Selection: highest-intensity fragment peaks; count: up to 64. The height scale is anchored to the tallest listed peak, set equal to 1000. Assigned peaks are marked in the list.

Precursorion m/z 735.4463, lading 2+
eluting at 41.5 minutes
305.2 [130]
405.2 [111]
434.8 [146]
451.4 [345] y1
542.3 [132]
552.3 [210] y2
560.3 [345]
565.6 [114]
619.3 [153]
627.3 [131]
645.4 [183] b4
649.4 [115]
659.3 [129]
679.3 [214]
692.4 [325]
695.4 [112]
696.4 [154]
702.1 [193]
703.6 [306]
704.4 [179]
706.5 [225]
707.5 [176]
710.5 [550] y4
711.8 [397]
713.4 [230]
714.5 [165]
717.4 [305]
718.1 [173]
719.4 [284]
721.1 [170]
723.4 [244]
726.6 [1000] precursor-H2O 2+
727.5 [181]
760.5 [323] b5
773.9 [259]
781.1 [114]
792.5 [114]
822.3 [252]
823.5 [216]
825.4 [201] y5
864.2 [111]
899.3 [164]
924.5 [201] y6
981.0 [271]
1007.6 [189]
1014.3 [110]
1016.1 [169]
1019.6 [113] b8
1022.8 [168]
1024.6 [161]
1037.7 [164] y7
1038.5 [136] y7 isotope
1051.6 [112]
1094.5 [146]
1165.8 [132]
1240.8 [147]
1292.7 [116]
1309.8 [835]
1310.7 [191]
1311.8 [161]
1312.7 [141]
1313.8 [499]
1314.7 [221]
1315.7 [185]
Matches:
  (+304.21)-GAIVDSATK(+304.21)	confident, 99%
Monoisotopic mass: 1468.8746 Da | Mass error: +2.3 ppm | Matched intensity: 24% | Bond coverage: 6 of 8 | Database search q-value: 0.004 | Residues the ladder does not order: G1-A2, S6-A7

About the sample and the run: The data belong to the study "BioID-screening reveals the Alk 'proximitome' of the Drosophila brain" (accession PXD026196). Organism of origin: Drosophila melanogaster. Streptavidin pull-down of biotinylated proteins from larval brains, on-bead LysC/trypsin digestion, TMTpro labelling, high-pH reversed-phase fractionation; nanoLC C18 on Orbitrap Fusion Lumos, data-dependent SPS-MS3 reporter quantitation. The peptides come from proteins digested with trypsin. Instrument: Orbitrap Fusion Lumos (fragmentation by CID). MS2 resolution: low (0.5 m/z tolerance).